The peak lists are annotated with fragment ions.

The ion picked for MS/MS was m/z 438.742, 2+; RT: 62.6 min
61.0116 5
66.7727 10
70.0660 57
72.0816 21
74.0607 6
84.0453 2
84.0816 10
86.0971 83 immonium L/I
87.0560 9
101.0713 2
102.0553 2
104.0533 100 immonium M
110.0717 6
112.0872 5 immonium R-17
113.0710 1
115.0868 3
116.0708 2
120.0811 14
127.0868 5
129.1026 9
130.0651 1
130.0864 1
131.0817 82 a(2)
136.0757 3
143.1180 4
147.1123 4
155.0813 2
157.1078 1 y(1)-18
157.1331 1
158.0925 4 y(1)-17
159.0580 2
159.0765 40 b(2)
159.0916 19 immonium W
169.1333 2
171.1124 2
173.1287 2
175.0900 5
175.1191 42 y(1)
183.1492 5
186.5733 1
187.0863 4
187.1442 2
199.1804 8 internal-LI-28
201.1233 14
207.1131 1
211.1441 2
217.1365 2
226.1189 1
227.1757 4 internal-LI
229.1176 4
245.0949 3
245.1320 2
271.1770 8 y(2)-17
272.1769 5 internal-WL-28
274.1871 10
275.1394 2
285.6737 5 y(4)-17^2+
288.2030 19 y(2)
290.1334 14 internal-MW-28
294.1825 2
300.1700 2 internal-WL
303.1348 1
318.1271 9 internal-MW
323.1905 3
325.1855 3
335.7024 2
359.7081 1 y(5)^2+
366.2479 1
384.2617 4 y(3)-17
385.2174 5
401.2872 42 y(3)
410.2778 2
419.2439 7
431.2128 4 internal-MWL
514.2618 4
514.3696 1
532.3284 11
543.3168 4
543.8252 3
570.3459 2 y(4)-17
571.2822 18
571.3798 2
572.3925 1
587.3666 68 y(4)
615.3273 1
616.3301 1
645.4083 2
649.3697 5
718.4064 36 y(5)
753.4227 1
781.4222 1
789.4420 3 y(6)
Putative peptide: SAMWLIR (very strong)
Mods: none
Elemental formula: C40H65N11O9S
Calculated mass: 875.4687 Da
Cleavages seen: 6 of 6
Species: Myxococcus xanthus
Order taken from the database: none

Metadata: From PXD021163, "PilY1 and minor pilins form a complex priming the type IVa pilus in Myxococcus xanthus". Taxon: Myxococcus xanthus DK 1622. The sample: strain: DK1622 derivative. Digestion protease: trypsin. Spectra were acquired on Q Exactive.